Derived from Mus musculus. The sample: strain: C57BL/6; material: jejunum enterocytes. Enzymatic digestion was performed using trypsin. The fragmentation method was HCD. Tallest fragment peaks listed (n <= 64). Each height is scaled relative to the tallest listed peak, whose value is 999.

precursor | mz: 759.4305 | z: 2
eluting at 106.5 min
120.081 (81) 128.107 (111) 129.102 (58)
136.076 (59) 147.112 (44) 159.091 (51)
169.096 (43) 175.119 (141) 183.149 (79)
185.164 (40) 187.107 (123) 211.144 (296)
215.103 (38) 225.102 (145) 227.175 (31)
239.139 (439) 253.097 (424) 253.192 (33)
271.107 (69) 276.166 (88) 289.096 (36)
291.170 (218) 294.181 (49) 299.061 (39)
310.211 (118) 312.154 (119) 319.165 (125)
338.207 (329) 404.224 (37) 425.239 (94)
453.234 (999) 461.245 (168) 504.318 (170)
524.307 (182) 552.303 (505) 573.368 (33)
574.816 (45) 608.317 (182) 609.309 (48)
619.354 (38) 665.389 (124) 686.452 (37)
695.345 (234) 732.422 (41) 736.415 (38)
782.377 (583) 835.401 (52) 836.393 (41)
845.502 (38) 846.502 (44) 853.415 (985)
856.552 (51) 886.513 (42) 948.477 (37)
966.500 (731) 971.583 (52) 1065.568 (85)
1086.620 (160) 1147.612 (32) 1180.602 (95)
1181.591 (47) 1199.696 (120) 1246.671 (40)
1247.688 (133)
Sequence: (ac)-IYIDDGLISLVVR, 0.35 / something else, 0.65
Assigned peaks: a1 = 128.107 | imm. Y = 136.076 | y1 = 175.119 | a2 = 291.170 | b2 = 319.165 | y5 = 573.368 | y6 = 686.452 | y8 = 856.552 | y9 = 971.583 | y10 = 1086.620 | y11 = 1199.696